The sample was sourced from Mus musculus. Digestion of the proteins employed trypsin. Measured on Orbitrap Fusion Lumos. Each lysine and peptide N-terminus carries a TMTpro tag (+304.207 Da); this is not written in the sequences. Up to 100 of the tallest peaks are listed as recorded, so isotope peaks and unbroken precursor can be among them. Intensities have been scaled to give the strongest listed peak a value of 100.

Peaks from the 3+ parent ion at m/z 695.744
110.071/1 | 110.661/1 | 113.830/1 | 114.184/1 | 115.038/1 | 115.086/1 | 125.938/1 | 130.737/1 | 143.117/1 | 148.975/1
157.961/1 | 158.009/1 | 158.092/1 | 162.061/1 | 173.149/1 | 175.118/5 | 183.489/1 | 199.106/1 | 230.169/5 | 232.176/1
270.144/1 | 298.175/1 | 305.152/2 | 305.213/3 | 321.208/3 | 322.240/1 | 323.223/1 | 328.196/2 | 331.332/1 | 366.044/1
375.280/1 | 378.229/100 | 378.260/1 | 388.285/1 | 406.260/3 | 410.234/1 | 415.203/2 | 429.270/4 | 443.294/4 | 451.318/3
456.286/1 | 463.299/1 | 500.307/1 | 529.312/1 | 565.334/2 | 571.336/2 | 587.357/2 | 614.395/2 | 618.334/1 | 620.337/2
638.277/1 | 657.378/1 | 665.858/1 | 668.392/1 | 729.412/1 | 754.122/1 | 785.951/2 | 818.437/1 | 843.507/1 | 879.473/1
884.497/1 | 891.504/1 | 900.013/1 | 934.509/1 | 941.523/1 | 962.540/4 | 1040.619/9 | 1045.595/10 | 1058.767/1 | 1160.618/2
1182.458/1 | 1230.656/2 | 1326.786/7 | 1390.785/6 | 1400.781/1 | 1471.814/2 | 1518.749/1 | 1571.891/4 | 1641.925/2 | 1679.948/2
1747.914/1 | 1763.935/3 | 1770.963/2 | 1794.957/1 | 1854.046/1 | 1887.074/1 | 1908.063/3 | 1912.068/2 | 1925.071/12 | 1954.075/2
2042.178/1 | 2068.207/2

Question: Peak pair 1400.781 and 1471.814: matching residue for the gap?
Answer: The separation is 71.033, consistent with alanine (A) at residue mass 71.037.

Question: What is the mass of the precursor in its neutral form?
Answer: Neutral mass = 3 × (m/z − 1.00728) = 2084.210 Da.

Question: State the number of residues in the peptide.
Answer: The peptide has 15 residues.

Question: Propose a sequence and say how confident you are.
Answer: TSKDTTASAVAVGLR
How sure: 99%
Other possibilities: n/a

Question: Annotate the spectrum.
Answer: 175.118 y1+; 614.395 y6+; 843.507 y9+; 1045.595 y11+; 1160.618 y12+; 1679.948 y14+; 406.260 b1+; 463.299 b3++; 1040.619 b4+; 571.336 b5++; 657.378 b7++; 1400.781 b8+; 1471.814 b9+; 785.951 b10++; 1641.925 b11+; 158.092 y1-NH3+; 328.196 y3-NH3+; 305.213 cleaved tag

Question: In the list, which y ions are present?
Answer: y1, y6, y9, y11, y12 and y14.

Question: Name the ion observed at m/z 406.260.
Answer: The peak at m/z 406.260 is assigned to b1+, which represents the first residue (T), charge 1+.

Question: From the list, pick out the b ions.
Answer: b1, b3, b4, b5, b7, b8, b9, b10 and b11.